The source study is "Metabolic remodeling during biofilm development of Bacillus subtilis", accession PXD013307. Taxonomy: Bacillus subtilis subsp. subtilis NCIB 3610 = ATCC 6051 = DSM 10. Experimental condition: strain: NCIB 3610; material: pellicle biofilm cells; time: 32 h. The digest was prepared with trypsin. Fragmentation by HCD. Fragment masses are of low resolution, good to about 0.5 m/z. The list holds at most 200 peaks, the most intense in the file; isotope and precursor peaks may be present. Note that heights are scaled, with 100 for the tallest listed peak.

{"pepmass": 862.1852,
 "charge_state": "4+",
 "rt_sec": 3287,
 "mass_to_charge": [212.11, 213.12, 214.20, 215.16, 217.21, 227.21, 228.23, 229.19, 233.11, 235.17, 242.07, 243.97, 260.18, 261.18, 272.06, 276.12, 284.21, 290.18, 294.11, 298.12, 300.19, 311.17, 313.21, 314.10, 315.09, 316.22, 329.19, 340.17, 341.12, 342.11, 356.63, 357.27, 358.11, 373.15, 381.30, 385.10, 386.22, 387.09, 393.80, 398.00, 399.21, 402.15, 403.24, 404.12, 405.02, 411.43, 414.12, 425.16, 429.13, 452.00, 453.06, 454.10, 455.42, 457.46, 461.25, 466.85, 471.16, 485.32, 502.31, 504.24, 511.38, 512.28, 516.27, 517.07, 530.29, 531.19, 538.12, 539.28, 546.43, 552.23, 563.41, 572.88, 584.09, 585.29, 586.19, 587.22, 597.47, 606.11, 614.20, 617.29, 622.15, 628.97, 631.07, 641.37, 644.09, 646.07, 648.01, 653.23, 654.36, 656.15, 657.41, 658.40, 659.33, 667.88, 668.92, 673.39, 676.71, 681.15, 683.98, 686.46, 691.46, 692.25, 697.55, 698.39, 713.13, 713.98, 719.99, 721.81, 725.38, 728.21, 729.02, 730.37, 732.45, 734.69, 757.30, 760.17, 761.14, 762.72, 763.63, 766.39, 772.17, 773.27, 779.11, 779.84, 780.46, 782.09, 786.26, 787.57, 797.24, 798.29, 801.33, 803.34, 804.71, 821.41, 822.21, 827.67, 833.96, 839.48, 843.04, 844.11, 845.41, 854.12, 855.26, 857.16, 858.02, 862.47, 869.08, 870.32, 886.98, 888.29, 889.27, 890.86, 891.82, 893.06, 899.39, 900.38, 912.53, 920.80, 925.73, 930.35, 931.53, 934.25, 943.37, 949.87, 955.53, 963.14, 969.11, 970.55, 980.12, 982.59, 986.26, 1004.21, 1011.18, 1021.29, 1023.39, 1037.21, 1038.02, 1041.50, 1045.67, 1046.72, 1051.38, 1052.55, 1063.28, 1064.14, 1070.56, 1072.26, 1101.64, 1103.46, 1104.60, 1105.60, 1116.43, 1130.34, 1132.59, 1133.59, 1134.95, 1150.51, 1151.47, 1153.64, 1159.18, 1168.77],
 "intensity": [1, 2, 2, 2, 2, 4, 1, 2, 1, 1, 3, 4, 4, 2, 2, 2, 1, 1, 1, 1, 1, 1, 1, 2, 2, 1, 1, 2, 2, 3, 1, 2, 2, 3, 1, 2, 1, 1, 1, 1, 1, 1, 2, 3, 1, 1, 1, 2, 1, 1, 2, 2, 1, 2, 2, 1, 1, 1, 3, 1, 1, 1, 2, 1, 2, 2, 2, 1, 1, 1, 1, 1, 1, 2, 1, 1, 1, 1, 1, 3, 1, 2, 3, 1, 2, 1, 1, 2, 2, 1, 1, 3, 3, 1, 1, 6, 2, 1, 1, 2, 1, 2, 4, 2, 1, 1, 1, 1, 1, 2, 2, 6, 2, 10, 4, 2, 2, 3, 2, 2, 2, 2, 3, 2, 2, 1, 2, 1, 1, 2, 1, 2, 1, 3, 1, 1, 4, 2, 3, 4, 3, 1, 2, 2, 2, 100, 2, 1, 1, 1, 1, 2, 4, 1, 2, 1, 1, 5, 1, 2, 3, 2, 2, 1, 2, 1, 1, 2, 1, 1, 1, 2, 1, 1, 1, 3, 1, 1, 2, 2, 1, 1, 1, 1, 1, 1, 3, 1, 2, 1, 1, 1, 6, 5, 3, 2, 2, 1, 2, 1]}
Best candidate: RLFTSESVTEGHPDKIC(cam)DQISDSILDEILK (99%)
Modified residues: carbamidomethylation on C17
Precursor error: +1.0 ppm
Intensity explained: 8%
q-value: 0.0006
Protein: S-adenosylmethionine synthase (metK, P54419)
Residues: 6-35
Order not shown by the fragments: R1-S7, V8-E10, G11-D18, Q19-I20, D22-I24, L29-K30
Matched peaks: y2 260.18; y3 373.15; y4 502.31; y5 617.29; y6 730.37; b7 821.41; b18++ 1037.21; y9 1045.67; y10 1132.59; b10 1150.51; b10 M+1 1151.47